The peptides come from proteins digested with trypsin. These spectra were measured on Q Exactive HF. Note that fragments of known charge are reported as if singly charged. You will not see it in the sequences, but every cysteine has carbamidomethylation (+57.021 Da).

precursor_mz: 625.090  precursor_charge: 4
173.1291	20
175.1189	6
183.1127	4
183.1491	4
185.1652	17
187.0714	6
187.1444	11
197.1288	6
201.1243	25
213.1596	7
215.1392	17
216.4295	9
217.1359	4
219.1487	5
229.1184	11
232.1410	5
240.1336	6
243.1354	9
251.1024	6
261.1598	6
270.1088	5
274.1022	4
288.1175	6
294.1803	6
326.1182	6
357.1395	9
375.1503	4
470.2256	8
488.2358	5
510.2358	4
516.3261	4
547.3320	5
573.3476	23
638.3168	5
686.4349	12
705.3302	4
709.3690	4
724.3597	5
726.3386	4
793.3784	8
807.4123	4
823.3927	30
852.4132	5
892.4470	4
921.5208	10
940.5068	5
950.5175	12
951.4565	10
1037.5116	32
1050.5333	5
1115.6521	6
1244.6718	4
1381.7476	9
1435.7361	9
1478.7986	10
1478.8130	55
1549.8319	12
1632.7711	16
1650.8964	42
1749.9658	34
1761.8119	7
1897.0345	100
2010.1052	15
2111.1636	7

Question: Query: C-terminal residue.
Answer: Lysine, i.e. K.

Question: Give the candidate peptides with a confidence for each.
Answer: ISGETIFVTAPHEATSGIIGVNRK
Conf.: 99%

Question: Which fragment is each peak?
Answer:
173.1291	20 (a(2))
175.1189	6 (unknown)
183.1127	4 (b(2)-H2O)
183.1491	4 (unknown)
185.1652	17 (unknown)
187.0714	6 (int GE)
187.1444	11 (int TI-CO)
197.1288	6 (int TI-H2O)
201.1243	25 (b(2))
213.1596	7 (unknown)
215.1392	17 (int TI)
216.4295	9 (unknown)
217.1359	4 (unknown)
219.1487	5 (unknown)
229.1184	11 (unknown)
232.1410	5 (unknown)
240.1336	6 (b(3)-H2O)
243.1354	9 (unknown)
251.1024	6 (unknown)
261.1598	6 (int IF)
270.1088	5 (int GET-H2O)
274.1022	4 (int SGE)
288.1175	6 (int GET)
294.1803	6 (unknown)
326.1182	6 (unknown)
357.1395	9 (unknown)
375.1503	4 (int SGET)
470.2256	8 (b(5)-H2O)
488.2358	5 (b(5))
510.2358	4 (unknown)
516.3261	4 (y(4))
547.3320	5 (unknown)
573.3476	23 (y(5))
638.3168	5 (unknown)
686.4349	12 (y(6))
705.3302	4 (unknown)
709.3690	4 (unknown)
724.3597	5 (unknown)
726.3386	4 (unknown)
793.3784	8 (unknown)
807.4123	4 (unknown)
823.3927	30 (unknown)
852.4132	5 (unknown)
892.4470	4 (unknown)
921.5208	10 (unknown)
940.5068	5 (y(18)-NH3(2+))
950.5175	12 (unknown)
951.4565	10 (unknown)
1037.5116	32 (unknown)
1050.5333	5 (unknown)
1115.6521	6 (y(11))
1244.6718	4 (unknown)
1381.7476	9 (y(13))
1435.7361	9 (b(14)-H2O)
1478.7986	10 (unknown)
1478.8130	55 (y(14))
1549.8319	12 (y(15))
1632.7711	16 (unknown)
1650.8964	42 (y(16))
1749.9658	34 (y(17))
1761.8119	7 (unknown)
1897.0345	100 (y(18))
2010.1052	15 (y(19))
2111.1636	7 (y(20))

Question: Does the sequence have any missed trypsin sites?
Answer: n = 1; after R23.

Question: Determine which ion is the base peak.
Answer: m/z 1897.0345: y(18), the last 18 residues (FVTAPHEATSGIIGVNRK), charge 1+.